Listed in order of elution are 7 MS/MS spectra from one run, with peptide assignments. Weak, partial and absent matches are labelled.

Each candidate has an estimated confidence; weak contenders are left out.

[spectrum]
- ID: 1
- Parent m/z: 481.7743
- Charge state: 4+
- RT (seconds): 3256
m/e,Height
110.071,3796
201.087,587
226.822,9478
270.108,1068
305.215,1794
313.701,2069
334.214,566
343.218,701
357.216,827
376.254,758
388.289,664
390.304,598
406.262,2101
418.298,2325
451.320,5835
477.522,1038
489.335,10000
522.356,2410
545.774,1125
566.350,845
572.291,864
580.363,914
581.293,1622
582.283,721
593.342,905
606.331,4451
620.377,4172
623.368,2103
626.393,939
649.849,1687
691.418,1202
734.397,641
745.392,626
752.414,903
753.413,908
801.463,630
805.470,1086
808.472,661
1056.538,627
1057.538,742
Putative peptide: (+304.21)-LAHSPEEAVAAAK(+304.21) plus a sodium ion in place of a proton (+21.982 Da), site not determined
Estimated confidence: fairly high
Competing matches: none in contention
Protein: Succinate--CoA ligase [ADP-forming] subunit beta (sucC, Q6MGW1) | Residues: 24-36 | Precursor neutral mass: 1923.068 Da
Peak assignments: 451.32 [y1], 522.36 [y2], 606.33 [y9++], 649.85 [y10++], 418.30 [b1], 489.34 [b2], 626.39 [b3], 313.70 [b3++], 357.22 [b4++], 545.77 [b7++], 581.29 [b8++], 572.29 [b8-H2O++], 390.30 [a1], 477.52 [p-NH3++++], 201.09 [internal-EA], 110.07 [immonium H], 305.22 [whole tag]

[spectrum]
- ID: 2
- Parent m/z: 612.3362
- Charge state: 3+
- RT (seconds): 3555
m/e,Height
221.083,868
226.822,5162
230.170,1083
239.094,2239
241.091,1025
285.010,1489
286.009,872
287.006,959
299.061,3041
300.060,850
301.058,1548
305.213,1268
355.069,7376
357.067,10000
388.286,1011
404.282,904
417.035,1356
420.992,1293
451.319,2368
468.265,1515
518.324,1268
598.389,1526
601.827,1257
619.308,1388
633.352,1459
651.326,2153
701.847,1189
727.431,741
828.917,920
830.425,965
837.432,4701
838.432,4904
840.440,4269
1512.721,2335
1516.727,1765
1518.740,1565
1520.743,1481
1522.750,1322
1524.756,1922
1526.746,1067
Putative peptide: (+304.21)-VNDREW(+3.99)EFK(+304.21)
Estimated confidence: low
Competing matches: none in contention
Precursor neutral mass: 1833.987 Da
Peak assignments: 451.32 [y1], 598.39 [y2], 727.43 [y3], 601.83 [y6++], 404.28 [b1], 518.32 [b2], 633.35 [b3], 619.31 [b7++], 305.21 [whole tag]

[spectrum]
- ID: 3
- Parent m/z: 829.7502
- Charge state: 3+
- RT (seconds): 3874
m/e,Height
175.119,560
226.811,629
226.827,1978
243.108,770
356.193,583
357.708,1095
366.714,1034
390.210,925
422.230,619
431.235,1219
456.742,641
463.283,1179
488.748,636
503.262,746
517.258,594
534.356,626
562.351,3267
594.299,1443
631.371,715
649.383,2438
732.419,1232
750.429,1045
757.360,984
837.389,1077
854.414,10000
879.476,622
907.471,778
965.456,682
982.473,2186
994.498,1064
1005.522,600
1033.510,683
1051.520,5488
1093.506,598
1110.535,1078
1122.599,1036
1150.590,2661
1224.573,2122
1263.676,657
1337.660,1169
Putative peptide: (+304.21)-GTVSTES(+27.99)GVLNQQPYGFNTR
Estimated confidence: fairly high
Competing matches: none in contention
PTMs: a TMTpro tag on the N-terminus and formylation on S7 | Calculated mass: 2486.2362 Da | Precursor neutral mass: 2486.229 Da | Order taken from the database: G1-T2, G16-F17, N18-T19
Peak assignments: 175.12 [y1], 390.21 [y3], 594.30 [y5], 757.36 [y6], 854.41 [y7], 982.47 [y8], 1110.54 [y9], 1224.57 [y10], 1337.66 [y11], 463.28 [b2], 562.35 [b3], 649.38 [b4], 750.43 [b5], 879.48 [b6], 994.50 [b7], 1051.52 [b8], 1150.59 [b9], 1263.68 [b10], 837.39 [y7-NH3], 1093.51 [y9-NH3], 631.37 [b4-H2O], 732.42 [b5-H2O], 1033.51 [b8-H2O], 534.36 [a3], 1122.60 [a9], 243.11 [internal-NQ], 356.19 [internal-LNQ]

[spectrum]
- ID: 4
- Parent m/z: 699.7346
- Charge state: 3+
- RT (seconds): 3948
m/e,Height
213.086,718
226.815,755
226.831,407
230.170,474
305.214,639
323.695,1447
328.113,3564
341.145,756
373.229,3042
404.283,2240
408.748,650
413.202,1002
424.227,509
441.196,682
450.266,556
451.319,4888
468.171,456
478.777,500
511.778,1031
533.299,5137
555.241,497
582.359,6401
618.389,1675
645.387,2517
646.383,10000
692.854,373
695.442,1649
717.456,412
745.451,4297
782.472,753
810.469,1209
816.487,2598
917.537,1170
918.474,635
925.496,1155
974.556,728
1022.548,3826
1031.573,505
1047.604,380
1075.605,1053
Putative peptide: (+304.21)-GGNIVAVGSPEDIMK(+304.21) selected as M+2
Estimated confidence: fairly high
Competing matches: none in contention
PTMs: a TMTpro tag on the N-terminus and a TMTpro tag on K15 | Calculated mass: 2094.1640 Da | Precursor neutral mass: 2096.182 Da (M+2 peak) | Order taken from the database: G1-N3, V7-E11
Peak assignments: 451.32 [y1], 582.36 [y2], 695.44 [y3], 810.47 [y4], 533.30 [b3], 646.38 [b4], 745.45 [b5], 816.49 [b6], 618.39 [a4], 717.46 [a5], 305.21 [whole tag]

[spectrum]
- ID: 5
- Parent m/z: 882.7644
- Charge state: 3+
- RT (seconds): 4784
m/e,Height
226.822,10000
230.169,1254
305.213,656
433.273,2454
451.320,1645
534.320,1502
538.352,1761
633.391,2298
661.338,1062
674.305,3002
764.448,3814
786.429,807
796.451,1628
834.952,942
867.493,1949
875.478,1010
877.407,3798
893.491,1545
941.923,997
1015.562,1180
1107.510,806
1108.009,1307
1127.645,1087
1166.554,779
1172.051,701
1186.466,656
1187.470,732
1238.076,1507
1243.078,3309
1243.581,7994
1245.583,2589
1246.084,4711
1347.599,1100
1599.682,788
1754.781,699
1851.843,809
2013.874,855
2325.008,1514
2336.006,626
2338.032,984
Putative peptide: (+304.21)-QTVYAFLGDGEMDEPESK(+304.21) with a sodium ion in place of a proton (+21.982 Da) (unlocalised)
Estimated confidence: fairly high
Competing matches: none in contention
Precursor neutral mass: 2645.271 Da
Peak assignments: 451.32 [y1], 538.35 [y2], 764.45 [y4], 893.49 [y5], 1347.60 [y9], 674.31 [y9++], 1107.51 [y17++], 433.27 [b1], 534.32 [b2], 633.39 [b3], 796.45 [b4], 867.49 [b5], 1127.65 [b7], 875.48 [y5-H2O], 305.21 [whole tag], 1108.01 [y17++ M+1]

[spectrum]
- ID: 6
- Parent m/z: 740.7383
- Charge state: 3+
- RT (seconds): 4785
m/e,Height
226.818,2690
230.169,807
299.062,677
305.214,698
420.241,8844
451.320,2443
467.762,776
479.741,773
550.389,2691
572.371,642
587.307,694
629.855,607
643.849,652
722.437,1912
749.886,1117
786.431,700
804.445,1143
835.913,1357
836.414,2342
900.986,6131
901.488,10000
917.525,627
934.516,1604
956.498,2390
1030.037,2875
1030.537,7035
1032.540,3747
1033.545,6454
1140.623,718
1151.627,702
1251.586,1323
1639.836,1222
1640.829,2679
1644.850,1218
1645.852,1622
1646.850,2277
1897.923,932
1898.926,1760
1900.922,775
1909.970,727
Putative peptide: (+304.21)-DPSLSLYAIPDGDVK(+304.21) and a sodium ion in place of a proton (+21.982 Da), position not fixed by the fragments
Estimated confidence: fairly high
Competing matches: none in contention
Precursor neutral mass: 2219.193 Da
Peak assignments: 451.32 [y1], 550.39 [y2], 722.44 [y4], 956.50 [y6], 1140.62 [y8], 900.99 [y14++], 420.24 [b1], 804.45 [b5], 917.53 [b6], 1151.63 [b8], 786.43 [b5-H2O], 305.21 [whole tag], 901.49 [y14++ M+1]

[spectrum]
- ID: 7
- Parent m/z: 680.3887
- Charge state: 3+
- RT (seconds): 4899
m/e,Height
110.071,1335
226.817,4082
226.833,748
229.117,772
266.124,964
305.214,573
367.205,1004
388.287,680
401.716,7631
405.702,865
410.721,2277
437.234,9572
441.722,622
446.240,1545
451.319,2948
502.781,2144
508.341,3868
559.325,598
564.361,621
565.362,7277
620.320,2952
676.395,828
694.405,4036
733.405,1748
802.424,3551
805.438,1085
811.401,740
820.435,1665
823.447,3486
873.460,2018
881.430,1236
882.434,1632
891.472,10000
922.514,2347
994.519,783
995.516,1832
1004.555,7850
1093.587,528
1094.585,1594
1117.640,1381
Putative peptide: (+304.21)-AS(+27.99)EISALIVEEGGK(+304.21)
Estimated confidence: fairly high
Competing matches: none in contention
PTMs: a TMTpro tag on the N-terminus, formylation on S2 and a TMTpro tag on K14 | Calculated mass: 2038.1443 Da | Precursor neutral mass: 2038.144 Da | Order taken from the database: A1-E3
Peak assignments: 451.32 [y1], 508.34 [y2], 565.36 [y3], 694.41 [y4], 823.45 [y5], 922.51 [y6], 620.32 [b3], 733.41 [b4], 820.44 [b5], 891.47 [b6], 1004.56 [b7], 1117.64 [b8], 676.40 [y4-H2O], 805.44 [y5-H2O], 802.42 [b5-H2O], 873.46 [b6-H2O], 229.12 [internal-VE], 305.21 [whole tag]

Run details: Protease for the digest: trypsin. The measurements were made on Orbitrap Fusion Lumos.